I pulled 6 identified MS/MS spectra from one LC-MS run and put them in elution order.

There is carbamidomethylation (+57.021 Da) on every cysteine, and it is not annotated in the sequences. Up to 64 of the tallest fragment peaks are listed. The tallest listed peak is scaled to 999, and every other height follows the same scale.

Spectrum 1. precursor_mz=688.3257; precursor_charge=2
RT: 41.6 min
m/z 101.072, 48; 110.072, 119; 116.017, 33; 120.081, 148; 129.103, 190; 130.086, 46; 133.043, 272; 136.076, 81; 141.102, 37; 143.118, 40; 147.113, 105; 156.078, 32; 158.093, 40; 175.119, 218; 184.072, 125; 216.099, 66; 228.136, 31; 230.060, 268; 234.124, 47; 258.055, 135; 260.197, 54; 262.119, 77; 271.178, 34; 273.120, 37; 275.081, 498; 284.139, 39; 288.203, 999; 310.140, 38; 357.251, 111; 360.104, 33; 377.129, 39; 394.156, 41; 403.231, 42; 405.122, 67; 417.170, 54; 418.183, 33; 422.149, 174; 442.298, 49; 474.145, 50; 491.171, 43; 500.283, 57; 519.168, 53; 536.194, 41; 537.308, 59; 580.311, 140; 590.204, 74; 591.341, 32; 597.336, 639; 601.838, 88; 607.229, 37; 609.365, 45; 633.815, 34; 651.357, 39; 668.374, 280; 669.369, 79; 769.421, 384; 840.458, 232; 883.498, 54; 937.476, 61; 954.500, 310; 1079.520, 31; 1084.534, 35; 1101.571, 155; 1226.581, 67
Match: CNFNATAPPDLR (prob. 0.99)
Error: +1.3 ppm
Identified fragments:
- 120.081: immonium F
- 133.043: a1
- 158.093: y1-NH3
- 175.119: y1
- 234.124: internal NF-CO
- 258.055: b2-NH3
- 262.119: internal NF
- 271.178: y2-NH3
- 275.081: b2
- 288.203: y2
- 310.140: internal PPD
- 394.156: a3
- 403.231: y3
- 405.122: b3-NH3
- 422.149: b3
- 500.283: y4
- 519.168: b4-NH3
- 536.194: b4
- 580.311: y5-NH3
- 590.204: b5-NH3
- 597.336: y5
- 607.229: b5
- 668.374: y6
- 769.421: y7
- 840.458: y8
- 937.476: y9-NH3
- 954.500: y9
- 1084.534: y10-NH3
- 1101.571: y10

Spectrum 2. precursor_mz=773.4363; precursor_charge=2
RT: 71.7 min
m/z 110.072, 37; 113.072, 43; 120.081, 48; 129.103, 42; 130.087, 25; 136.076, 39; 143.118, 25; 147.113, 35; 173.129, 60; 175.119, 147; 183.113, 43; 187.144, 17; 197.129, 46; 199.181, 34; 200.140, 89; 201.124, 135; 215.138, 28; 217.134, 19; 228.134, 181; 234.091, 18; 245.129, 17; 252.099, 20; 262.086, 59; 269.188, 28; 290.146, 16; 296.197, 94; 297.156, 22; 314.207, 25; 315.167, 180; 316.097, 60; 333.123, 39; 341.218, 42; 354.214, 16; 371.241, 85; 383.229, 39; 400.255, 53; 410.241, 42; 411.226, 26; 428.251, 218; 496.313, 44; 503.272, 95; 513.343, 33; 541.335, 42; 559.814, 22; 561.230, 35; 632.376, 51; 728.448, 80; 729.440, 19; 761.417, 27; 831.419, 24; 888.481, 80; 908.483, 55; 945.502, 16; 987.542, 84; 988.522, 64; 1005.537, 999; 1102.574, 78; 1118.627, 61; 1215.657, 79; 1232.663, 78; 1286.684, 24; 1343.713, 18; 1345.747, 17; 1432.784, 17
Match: ISLNIPFETLKDR (prob. 0.99)
Error: +1.2 ppm
Identified fragments:
- 120.081: immonium F
- 173.129: a2
- 175.119: y1
- 183.113: b2-H2O
- 187.144: internal TL-CO
- 197.129: internal TL-H2O
- 200.140: internal LN-CO
- 201.124: b2
- 215.138: internal TL
- 217.134: internal PF-CO
- 228.134: internal LN
- 245.129: internal PF
- 290.146: y2
- 296.197: b3-H2O
- 297.156: internal SLN-H2O
- 314.207: b3
- 315.167: internal SLN
- 341.218: internal LNI
- 400.255: a4
- 410.241: b4-H2O
- 411.226: b4-NH3
- 428.251: b4
- 503.272: y8^2+
- 513.343: a5
- 541.335: b5
- 559.814: y9^2+
- 632.376: y5
- 761.417: y6
- 908.483: y7
- 1005.537: y8
- 1118.627: y9
- 1232.663: y10
- 1345.747: y11
- 1432.784: y12

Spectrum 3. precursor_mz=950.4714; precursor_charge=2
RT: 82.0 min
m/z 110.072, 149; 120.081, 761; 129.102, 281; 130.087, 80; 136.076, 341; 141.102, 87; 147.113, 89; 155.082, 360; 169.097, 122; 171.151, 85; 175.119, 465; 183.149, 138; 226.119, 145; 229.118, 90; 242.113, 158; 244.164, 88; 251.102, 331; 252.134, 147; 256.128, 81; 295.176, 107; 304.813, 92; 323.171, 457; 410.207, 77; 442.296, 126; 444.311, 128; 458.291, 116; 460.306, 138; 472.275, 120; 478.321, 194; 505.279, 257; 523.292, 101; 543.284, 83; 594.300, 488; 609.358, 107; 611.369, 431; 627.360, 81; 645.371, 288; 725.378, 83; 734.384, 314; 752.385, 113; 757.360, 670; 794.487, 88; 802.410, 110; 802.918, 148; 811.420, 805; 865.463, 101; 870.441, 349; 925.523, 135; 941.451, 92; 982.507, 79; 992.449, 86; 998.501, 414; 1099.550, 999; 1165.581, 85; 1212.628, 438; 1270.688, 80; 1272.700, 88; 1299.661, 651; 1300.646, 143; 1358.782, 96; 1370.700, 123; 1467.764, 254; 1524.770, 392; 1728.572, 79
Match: DYPGPASLTQIYGTFNR (prob. 0.90)
Error: +6.3 ppm
Identified fragments:
- 120.081: immonium F
- 136.076: immonium Y
- 141.102: internal PA-CO
- 155.082: internal PG
- 169.097: internal PA
- 175.119: y1
- 226.119: internal GPA
- 251.102: a2
- 252.134: internal PGP
- 256.128: internal PAS
- 323.171: internal PGPA
- 594.300: y5
- 725.378: y13-H2O^2+
- 734.384: y13^2+
- 757.360: y6
- 802.410: y15-H2O^2+
- 802.918: y15-NH3^2+
- 811.420: y15^2+
- 870.441: y7
- 941.451: p-H2O^2+
- 998.501: y8
- 1099.550: y9
- 1212.628: y10
- 1299.661: y11
- 1370.700: y12
- 1467.764: y13
- 1524.770: y14

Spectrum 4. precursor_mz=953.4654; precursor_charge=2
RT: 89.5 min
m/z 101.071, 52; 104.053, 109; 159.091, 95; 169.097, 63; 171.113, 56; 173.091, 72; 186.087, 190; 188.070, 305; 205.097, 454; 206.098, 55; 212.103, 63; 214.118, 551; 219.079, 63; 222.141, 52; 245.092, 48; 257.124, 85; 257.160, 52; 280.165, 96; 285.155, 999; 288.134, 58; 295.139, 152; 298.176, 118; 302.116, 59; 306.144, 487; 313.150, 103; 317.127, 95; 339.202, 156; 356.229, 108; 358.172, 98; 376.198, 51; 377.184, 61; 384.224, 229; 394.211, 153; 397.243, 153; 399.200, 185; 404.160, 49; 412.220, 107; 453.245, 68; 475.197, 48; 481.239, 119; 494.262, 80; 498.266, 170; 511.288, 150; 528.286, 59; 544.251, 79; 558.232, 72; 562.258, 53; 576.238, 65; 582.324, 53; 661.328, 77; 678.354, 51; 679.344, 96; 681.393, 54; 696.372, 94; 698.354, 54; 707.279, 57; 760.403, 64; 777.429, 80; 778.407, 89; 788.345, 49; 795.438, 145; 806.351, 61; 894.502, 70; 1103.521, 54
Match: VNAVNPTVVMTSMGQATW (prob. 0.99)
Error: +2.0 ppm
Identified fragments:
- 101.071: immonium Q
- 104.053: immonium M
- 159.091: immonium W
- 171.113: internal AV
- 173.091: internal AT
- 186.087: internal NA
- 205.097: y1
- 206.098: y1 M+1
- 212.103: internal NP
- 214.118: b2
- 219.079: internal SM
- 257.124: internal GQA
- 257.160: a3
- 280.165: internal PTV-H2O
- 285.155: b3
- 288.134: y2-H2O
- 295.139: internal NPT-H2O
- 298.176: internal PTV
- 306.144: y2
- 313.150: internal NPT
- 317.127: internal MGQ
- 356.229: a4
- 358.172: internal GQAT
- 377.184: y3
- 384.224: b4
- 397.243: internal PTVV
- 399.200: internal NAVN
- 404.160: internal SMGQ
- 412.220: internal VNPT
- 481.239: b5-NH3
- 498.266: b5
- 528.286: internal PTVVM
- 544.251: y5-H2O
- 562.258: y5
- 678.354: b7-H2O
- 679.344: b7-NH3
- 696.372: b7
- 777.429: b8-H2O
- 778.407: b8-NH3
- 795.438: b8
- 894.502: b9

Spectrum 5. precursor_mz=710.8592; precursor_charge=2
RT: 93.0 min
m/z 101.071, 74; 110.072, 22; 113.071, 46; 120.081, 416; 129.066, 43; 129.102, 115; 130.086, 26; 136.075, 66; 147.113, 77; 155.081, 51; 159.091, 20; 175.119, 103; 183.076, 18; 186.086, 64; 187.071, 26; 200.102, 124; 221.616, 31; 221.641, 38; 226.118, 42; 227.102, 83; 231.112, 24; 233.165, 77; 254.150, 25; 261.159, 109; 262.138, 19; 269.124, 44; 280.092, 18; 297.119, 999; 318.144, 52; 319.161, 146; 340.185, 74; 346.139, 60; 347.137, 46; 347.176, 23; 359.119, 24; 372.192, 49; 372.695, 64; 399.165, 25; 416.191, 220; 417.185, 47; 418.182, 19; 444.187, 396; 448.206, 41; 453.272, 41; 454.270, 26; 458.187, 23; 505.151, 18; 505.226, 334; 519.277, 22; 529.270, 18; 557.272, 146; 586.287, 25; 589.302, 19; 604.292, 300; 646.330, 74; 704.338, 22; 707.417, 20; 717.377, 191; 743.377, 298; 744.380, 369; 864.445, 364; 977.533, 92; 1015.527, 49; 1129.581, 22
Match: [-17.0265]-QGQFLFIVGEGDK (prob. 0.99)
Error: +0.3 ppm
Identified fragments:
- 101.071: immonium Q
- 120.081: immonium F
- 129.102: y1-H2O
- 130.086: y1-NH3
- 147.113: y1
- 186.086: internal GQ
- 187.071: internal GE
- 233.165: internal FL-CO
- 261.159: internal FL
- 262.138: y2
- 269.124: a3
- 280.092: b3-NH3
- 297.119: b3
- 319.161: y3
- 359.119: internal GEGD
- 416.191: a4
- 444.187: b4
- 448.206: y4
- 505.226: y5
- 557.272: b5
- 586.287: y6-H2O
- 604.292: y6
- 646.330: y12-H2O^2+
- 704.338: b6
- 717.377: y7
- 864.445: y8
- 977.533: y9

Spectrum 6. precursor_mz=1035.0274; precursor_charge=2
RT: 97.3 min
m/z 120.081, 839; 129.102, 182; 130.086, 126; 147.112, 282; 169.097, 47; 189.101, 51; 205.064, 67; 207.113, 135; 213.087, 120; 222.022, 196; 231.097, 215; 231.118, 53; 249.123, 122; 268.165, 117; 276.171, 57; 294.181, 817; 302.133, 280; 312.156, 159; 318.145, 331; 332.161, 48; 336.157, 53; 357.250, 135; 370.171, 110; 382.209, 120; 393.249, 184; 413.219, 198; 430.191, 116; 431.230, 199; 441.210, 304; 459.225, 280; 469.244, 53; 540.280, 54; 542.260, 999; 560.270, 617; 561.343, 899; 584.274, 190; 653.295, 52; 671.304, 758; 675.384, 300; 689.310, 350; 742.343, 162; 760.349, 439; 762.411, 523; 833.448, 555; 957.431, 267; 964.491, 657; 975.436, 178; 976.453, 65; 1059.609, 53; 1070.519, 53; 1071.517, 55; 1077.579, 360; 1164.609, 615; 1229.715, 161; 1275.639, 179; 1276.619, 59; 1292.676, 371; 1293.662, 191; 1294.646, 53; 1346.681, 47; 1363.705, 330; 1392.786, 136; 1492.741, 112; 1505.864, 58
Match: QLSFTEAQSLMASNPAVFK (prob. 0.99)
Error: +5.0 ppm
Identified fragments:
- 120.081: immonium F
- 129.102: y1-H2O
- 130.086: y1-NH3
- 147.112: y1
- 169.097: internal PA
- 213.087: internal TE-H2O
- 231.097: internal TE
- 249.123: internal FT
- 268.165: internal PAV
- 276.171: y2-H2O
- 294.181: y2
- 302.133: internal TEA
- 312.156: b3-NH3
- 318.145: internal SFT-H2O
- 332.161: internal SLM
- 336.157: internal SFT
- 370.171: internal ASNP
- 382.209: internal NPAV
- 393.249: y3
- 430.191: internal TEAQ
- 459.225: b4-NH3
- 560.270: b5-NH3
- 561.343: y5
- 675.384: y6
- 689.310: b6-NH3
- 760.349: b7-NH3
- 762.411: y7
- 833.448: y8
- 964.491: y9
- 975.436: b9-NH3
- 1077.579: y10
- 1164.609: y11
- 1275.639: y12-NH3
- 1292.676: y12
- 1346.681: y13-NH3
- 1363.705: y13
- 1492.741: y14

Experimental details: Material from Homo sapiens was analysed. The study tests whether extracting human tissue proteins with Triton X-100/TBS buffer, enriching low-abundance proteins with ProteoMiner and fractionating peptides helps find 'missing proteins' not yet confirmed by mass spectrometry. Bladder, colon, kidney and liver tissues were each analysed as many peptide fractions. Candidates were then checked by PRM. Ion dissociation was performed by HCD.